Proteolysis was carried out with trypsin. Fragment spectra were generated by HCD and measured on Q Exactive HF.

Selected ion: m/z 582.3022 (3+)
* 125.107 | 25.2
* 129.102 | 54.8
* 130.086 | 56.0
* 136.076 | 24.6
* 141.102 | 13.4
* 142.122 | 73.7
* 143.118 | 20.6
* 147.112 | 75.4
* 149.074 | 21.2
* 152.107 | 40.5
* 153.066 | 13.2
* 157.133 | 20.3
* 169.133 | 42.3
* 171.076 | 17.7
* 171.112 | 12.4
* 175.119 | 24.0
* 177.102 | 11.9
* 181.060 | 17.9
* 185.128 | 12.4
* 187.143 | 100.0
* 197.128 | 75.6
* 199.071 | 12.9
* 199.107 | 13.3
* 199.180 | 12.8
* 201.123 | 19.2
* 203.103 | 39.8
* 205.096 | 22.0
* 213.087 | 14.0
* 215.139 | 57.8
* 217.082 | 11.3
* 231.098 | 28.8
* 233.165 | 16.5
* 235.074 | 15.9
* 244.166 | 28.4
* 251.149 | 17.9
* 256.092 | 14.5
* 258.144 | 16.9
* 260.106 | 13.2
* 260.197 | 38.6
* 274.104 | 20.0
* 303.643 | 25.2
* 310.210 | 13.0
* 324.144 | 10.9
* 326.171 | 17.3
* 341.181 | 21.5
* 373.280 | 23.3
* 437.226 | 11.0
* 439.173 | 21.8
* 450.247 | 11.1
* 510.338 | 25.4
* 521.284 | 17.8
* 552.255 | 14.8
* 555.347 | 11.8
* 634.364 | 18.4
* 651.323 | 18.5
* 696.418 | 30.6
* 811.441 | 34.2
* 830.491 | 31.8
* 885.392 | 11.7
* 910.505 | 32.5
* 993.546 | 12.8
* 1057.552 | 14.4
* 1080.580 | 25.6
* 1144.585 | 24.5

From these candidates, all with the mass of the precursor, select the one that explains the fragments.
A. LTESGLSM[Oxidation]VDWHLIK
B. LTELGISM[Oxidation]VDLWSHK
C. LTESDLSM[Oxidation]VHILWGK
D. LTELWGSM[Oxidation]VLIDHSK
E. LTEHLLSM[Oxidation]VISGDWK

Choice A (LTESGLSM[Oxidation]VDWHLIK). b and y ions matched to peaks: 11 for A, 2 for B, 2 for C, 2 for D and 2 for E.

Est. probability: 0.99
Fragment matches:
147.11 y1
260.20 y2
373.28 y3
187.14 y3^2
510.34 y4
696.42 y5
811.44 y6
910.51 y7
1057.55 y8
1144.59 y9
215.14 b2
129.10 y1-H2O
130.09 y1-NH3
993.55 y8-CH4SO
1080.58 y9-CH4SO
197.13 b2-H2O
326.17 b3-H2O
256.09 int. ESG-H2O
258.14 int. SGL
274.10 int. ESG
437.23 int. WHL
439.17 int. DWH
552.26 int. DWHL
Probably co-isolated: FGEPVLAGFAR/2 at m/z 582.31, with y1 175.12, b2 205.10, y4 450.25, y5 521.28, y6 634.36, y8 830.49